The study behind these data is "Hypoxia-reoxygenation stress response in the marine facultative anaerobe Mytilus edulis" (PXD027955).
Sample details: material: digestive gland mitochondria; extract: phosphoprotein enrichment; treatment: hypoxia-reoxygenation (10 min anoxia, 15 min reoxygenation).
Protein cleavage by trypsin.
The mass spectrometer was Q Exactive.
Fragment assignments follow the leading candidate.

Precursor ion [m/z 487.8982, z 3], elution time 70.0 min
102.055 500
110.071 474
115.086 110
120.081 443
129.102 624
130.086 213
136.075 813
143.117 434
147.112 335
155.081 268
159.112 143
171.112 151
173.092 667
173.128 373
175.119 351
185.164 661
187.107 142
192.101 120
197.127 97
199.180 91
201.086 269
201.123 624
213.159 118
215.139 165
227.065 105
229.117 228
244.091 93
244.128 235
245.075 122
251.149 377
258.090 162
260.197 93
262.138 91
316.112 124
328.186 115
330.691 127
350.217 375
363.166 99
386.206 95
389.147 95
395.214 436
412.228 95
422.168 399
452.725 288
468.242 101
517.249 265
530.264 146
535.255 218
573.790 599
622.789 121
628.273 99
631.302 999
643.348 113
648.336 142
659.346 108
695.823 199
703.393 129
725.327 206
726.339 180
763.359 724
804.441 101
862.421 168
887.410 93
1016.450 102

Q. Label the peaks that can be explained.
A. 175.119: y1, 330.691: y5++, 395.214: y6++, 452.725: y7++, 517.249: y8++, 573.790: y9++, 631.302: y10++, 695.823: y11++, 201.086: b2, 316.112: b3, 530.264: y4-NH3, 643.348: y5-NH3, 386.206: y6-H2O++, 887.410: y7-NH3, 1016.450: y8-NH3, 622.789: y10-NH3++, 173.092: a2, 102.055: Imm-E

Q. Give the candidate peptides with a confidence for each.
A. AEDLEDELSRER, 99%